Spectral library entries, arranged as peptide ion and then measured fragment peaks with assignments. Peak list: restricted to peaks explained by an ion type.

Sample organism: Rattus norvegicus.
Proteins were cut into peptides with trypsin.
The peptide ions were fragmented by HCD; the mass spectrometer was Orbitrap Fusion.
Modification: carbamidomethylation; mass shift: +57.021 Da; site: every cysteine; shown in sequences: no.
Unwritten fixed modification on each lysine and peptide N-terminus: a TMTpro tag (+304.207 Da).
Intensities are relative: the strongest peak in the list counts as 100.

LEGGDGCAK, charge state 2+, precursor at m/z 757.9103
305.214 = 69 "intact tag"
390.303 = 41 "a1"
418.298 = 83 "b1"
451.320 = 74 "y1"
519.346 = 10 "a2"
522.357 = 32 "y2"
547.341 = 51 "b2"
604.362 = 17 "b3"
661.384 = 19 "b4"
682.387 = 13 "y3"
739.409 = 100 "y4"
748.905 = 9 "parent-H2O 2+"
776.411 = 86 "b5"
833.432 = 10 "b6"
854.435 = 14 "y5"
911.457 = 17 "y6"
965.469 = 10 "a7"
968.478 = 48 "y7"
993.462 = 25 "b7"
1036.506 = 6 "a8"
1064.499 = 17 "b8"
1079.512 = 9 "y8-H2O"
1097.521 = 38 "y8"
Est. probability: 0.99

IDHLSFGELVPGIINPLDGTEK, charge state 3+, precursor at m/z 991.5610
120.081 = 5 "imm F"
155.081 = 11 "int PG"
268.165 = 17 "int PGI"
305.214 = 28 "intact tag"
326.171 = 5 "int PLD"
335.696 = 18 "b3 2+"
381.249 = 5 "int PGII"
390.303 = 13 "a1"
392.238 = 14 "b4 2+"
418.298 = 40 "b1"
426.749 = 14 "b5-H2O 2+"
435.754 = 20 "b5 2+"
451.320 = 52 "y1"
495.292 = 11 "int PGIIN"
500.283 = 12 "b6-H2O 2+"
509.288 = 9 "b6 2+"
532.300 = 6 "y7 2+"
533.325 = 15 "b2"
537.798 = 22 "b7 2+"
580.363 = 13 "y2"
593.314 = 6 "b8-H2O 2+"
602.320 = 100 "b8 2+"
658.862 = 48 "b9 2+"
670.384 = 19 "b3"
708.396 = 11 "b10 2+"
738.431 = 26 "y4"
755.474 = 5 "a4"
783.468 = 13 "b4"
853.458 = 14 "y5"
870.500 = 7 "b5"
1063.594 = 23 "y7"
1177.637 = 6 "y8"
1203.632 = 12 "b8"
1316.717 = 11 "b9"
1415.783 = 11 "b10"
1557.876 = 6 "y12"
Est. probability: 0.99

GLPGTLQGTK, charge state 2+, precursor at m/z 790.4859
256.129 = 9 "int PGT"
305.214 = 23 "intact tag"
362.236 = 79 "b1"
369.213 = 5 "int LPGT"
447.325 = 44 "a2"
451.320 = 35 "y1"
475.320 = 100 "b2"
497.272 = 7 "int PGTLQ"
534.357 = 5 "y2-H2O"
552.367 = 13 "y2"
553.330 = 7 "y8 2+"
609.389 = 47 "y3"
629.394 = 9 "b4"
702.446 = 5 "a5"
719.437 = 5 "y4-H2O"
720.421 = 8 "y4-NH3"
730.442 = 14 "b5"
737.448 = 17 "y4"
781.482 = 5 "parent-H2O 2+"
815.530 = 4 "a6"
825.516 = 4 "b6-H2O"
843.525 = 12 "b6"
850.531 = 12 "y5"
951.581 = 5 "y6"
971.584 = 12 "b7"
1008.599 = 5 "y7"
1028.605 = 5 "b8"
1087.643 = 6 "y8-H2O"
1105.653 = 62 "y8"
Est. probability: 0.99

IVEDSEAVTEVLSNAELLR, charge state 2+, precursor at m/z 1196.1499
158.092 = 4 "y1-NH3"
175.119 = 27 "y1"
231.097 = 3 "int TE"
271.176 = 4 "y2-NH3"
288.203 = 5 "y2"
305.214 = 37 "intact tag"
330.166 = 3 "int VTE"
390.303 = 48 "a1"
401.287 = 14 "y3"
418.298 = 100 "b1"
489.372 = 4 "a2"
517.367 = 34 "b2"
530.329 = 3 "y4"
601.366 = 7 "y5"
618.414 = 3 "a3"
646.409 = 17 "b3"
698.383 = 4 "y6-NH3"
715.409 = 5 "y6"
761.436 = 30 "b4"
802.441 = 10 "y7"
848.468 = 5 "b5"
915.525 = 8 "y8"
949.515 = 3 "a6"
977.510 = 13 "b6"
1014.593 = 12 "y9"
1048.547 = 15 "b7"
1143.636 = 3 "y10"
1147.615 = 11 "b8"
1187.647 = 12 "parent-NH3 2+"
1244.684 = 11 "y11"
1245.686 = 16 "y11 isotope"
1248.665 = 3 "b9"
1343.753 = 6 "y12"
1377.706 = 3 "b10"
1414.789 = 8 "y13"
1415.792 = 14 "y13 isotope"
1476.773 = 3 "b11"
1477.774 = 3 "b11 isotope"
1630.862 = 12 "y15"
1973.999 = 3 "y18"
Est. probability: 0.99